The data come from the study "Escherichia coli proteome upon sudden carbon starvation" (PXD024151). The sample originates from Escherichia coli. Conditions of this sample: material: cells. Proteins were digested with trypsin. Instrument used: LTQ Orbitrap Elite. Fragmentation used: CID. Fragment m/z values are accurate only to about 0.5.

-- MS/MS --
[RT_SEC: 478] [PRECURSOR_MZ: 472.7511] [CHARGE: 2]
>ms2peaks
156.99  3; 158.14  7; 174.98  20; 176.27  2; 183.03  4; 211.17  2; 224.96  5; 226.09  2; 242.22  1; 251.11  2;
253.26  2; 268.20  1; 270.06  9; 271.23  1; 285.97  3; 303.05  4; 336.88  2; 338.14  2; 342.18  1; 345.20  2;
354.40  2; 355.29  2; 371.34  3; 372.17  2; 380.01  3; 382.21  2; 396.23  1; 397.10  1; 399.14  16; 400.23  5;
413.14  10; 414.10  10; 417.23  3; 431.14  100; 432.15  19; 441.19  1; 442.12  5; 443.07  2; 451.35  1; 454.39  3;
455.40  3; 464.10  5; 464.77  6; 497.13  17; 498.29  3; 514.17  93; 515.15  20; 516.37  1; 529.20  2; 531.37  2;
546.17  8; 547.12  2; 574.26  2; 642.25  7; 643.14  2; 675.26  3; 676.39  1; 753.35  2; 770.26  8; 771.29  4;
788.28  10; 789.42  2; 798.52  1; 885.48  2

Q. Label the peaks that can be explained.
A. 174.98 y1 | 303.05 y2 | 431.14 y3 | 546.17 y4 | 675.26 y5 | 788.28 y6 | 270.06 b2 | 399.14 b3 | 514.17 b4 | 642.25 b5 | 770.26 b6 | 156.99 y1-H2O | 285.97 y2-NH3 | 413.14 y3-H2O | 497.13 b4-NH3 | 400.23 b3 M+1 | 432.15 y3 M+1 | 498.29 b4-NH3 M+1 | 515.15 b4 M+1 | 547.12 y4 M+1 | 643.14 b5 M+1 | 676.39 y5 M+1 | 789.42 y6 M+1

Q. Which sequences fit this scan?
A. RLEDQQR
Probability correct: 99%

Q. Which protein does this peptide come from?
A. Inner membrane lipoprotein DcrB (dcrB, P0AEE1), residues 102 to 108.

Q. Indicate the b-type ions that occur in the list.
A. b2, b3, b4, b5 and b6.

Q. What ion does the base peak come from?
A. The ion y3 gives the peak at m/z 431.14; it corresponds to the last 3 residues (QQR), charge 1+.